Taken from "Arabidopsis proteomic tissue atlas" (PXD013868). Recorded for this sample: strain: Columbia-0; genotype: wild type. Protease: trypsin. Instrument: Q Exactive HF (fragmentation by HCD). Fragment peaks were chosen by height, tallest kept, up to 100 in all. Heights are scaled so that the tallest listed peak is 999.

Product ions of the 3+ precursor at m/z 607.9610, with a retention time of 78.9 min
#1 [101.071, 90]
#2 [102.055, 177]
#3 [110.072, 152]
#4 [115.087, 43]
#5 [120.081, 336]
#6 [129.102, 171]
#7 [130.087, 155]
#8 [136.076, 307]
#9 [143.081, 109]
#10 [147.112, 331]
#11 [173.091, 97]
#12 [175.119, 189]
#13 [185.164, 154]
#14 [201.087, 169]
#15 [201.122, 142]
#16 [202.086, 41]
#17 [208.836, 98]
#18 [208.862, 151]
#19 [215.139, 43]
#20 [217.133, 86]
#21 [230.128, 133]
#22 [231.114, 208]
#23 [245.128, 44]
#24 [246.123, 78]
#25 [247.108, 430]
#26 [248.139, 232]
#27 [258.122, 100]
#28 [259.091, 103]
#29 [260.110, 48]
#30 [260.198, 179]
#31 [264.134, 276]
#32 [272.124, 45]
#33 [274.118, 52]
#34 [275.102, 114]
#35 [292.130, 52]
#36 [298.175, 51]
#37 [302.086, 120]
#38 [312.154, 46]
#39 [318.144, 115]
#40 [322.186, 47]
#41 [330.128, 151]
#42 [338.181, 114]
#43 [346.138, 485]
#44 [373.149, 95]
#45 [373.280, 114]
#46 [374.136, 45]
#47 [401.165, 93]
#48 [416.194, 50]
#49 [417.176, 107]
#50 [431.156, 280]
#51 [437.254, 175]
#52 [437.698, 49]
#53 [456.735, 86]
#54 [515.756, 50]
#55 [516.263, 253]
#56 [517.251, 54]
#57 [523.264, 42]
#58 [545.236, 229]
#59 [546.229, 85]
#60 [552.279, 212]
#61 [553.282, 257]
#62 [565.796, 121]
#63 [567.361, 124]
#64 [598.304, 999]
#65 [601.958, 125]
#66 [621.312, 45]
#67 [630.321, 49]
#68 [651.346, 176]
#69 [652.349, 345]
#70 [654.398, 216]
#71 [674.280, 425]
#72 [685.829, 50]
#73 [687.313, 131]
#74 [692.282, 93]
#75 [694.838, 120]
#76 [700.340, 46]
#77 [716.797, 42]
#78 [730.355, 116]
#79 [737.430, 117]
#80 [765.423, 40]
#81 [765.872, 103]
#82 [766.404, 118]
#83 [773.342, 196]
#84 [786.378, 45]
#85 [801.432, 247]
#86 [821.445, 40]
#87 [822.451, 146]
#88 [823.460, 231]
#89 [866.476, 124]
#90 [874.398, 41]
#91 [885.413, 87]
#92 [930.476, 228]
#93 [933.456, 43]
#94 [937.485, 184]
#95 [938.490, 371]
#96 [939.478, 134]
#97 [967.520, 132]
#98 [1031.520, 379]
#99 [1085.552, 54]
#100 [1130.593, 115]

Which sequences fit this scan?
- QYAAEEVTEM(+15.99)SGHLLK (99%)

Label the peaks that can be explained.
101.071 -> a1, 102.055 -> imm(E), 110.072 -> imm(H), 129.102 -> y1-H2O, 130.087 -> y1-NH3, 136.076 -> imm(Y), 147.112 -> y1, 260.198 -> y2, 264.134 -> a2, 272.124 -> internal AAE, 274.118 -> b2-H2O, 275.102 -> b2-NH3, 292.130 -> b2, 330.128 -> internal AEE, 346.138 -> b3-NH3, 373.280 -> y3, 401.165 -> internal AAEE, 416.194 -> b4-H2O, 417.176 -> b4-NH3, 456.735 -> y8-H2O 2+, 516.263 -> y9 2+, 545.236 -> b5-H2O, 546.229 -> b5-NH3, 565.796 -> y10 2+, 567.361 -> y5, 601.958 -> precursor-H2O 3+, 621.312 -> y11-H2O 2+, 630.321 -> y11 2+, 654.398 -> y6, 674.280 -> b6-H2O, 685.829 -> y12-H2O 2+, 692.282 -> b6, 694.838 -> y12 2+, 716.797 -> b13-NH3 2+, 730.355 -> y13 2+, 737.430 -> y7-CH4SO, 765.872 -> y14 2+, 773.342 -> b7-H2O, 801.432 -> y7, 866.476 -> y8-CH4SO, 874.398 -> b8-H2O, 930.476 -> y8, 967.520 -> y9-CH4SO, 1031.520 -> y9, 1130.593 -> y10

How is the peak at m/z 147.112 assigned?
You are looking at y1 at m/z 147.112, which corresponds to the last residue (K), charge 1+.